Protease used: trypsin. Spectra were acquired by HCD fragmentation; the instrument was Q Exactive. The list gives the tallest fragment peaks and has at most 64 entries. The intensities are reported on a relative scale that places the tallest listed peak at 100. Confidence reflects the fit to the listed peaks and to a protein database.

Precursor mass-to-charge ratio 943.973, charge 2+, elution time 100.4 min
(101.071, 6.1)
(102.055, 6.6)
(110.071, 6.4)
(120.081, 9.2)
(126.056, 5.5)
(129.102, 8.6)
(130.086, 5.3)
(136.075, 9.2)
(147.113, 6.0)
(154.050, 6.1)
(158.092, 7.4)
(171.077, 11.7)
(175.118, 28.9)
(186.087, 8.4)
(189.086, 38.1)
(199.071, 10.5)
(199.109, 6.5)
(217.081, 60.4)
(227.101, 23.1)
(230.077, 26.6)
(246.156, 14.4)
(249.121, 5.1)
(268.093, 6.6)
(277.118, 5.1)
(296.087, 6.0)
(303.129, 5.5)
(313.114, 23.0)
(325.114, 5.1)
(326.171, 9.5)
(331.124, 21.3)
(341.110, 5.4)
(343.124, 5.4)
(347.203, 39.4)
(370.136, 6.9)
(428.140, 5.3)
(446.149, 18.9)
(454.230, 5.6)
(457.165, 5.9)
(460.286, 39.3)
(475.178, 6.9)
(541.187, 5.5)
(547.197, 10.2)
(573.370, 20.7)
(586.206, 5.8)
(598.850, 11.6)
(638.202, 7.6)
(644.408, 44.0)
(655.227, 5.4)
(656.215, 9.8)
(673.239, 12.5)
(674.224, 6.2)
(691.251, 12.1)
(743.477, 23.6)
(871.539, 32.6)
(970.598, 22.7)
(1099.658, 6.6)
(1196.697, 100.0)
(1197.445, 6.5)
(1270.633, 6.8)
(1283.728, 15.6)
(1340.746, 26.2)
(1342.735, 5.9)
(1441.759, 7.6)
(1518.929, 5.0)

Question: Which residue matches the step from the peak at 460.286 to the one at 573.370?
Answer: It works out to 113.084, which fits leucine or isoleucine (L/I) (residue mass 113.084).

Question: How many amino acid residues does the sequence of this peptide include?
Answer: 18 amino acid residues.

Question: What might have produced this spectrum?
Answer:
* SENDTGSPEVQVALLTAR - high

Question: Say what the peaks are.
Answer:
* 1196.697 = y11+
* 217.081 = b2+
* 644.408 = y6+
* 347.203 = y3+
* 460.286 = y4+
* 189.086 = a2+
* 871.539 = y8+
* 175.118 = y1+
* 230.077 = internal ND
* 1340.746 = y13+
* 743.477 = y7+
* 227.101 = internal PE
* 313.114 = b3-H2O+
* 970.598 = y9+
* 331.124 = b3+
* 573.370 = y5+
* 446.149 = b4+
* 1283.728 = y12+
* 246.156 = y2+
* 673.239 = b7-H2O+
* 691.251 = b7+
* 598.850 = y11++
* 199.071 = b2-H2O+
* 547.197 = b5+
* 326.171 = internal PEV
* 158.092 = y1-NH3+
* 102.055 = imm E
* 199.109 = internal PE-CO
* 674.224 = b7-NH3+
* 101.071 = imm Q
* 586.206 = b6-H2O+
* 454.230 = internal PEVQ
* 303.129 = a3+
* 428.140 = b4-H2O+

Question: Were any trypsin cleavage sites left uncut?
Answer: No, none.

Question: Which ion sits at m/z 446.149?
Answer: The peak at m/z 446.149 is assigned to b4+, which represents the first 4 residues (SEND), charge 1+.

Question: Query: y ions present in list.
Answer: y1, y2, y3, y4, y5, y6, y7, y8, y9, y11, y12 and y13.